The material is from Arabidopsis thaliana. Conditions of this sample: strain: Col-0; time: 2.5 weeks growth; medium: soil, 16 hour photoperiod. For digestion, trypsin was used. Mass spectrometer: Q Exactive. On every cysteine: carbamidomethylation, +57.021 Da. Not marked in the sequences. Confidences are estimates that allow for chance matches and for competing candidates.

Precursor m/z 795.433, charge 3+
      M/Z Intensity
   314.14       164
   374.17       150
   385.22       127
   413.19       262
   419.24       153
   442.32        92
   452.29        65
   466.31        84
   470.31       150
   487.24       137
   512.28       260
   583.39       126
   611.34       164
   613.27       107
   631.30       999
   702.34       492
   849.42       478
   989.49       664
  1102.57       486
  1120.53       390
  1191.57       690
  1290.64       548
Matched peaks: {"y6": 631.30, "y11": 1191.57, "y12": 1290.64, "y7": 702.34, "y8": 849.42, "y10": 1120.53, "internal-PTD": 314.14, "internal-PTDVVV": 611.34, "b5-H2O": 452.29}
Top hit: GVSLLLPTDVVVADK(fo)FAPDANSK 40%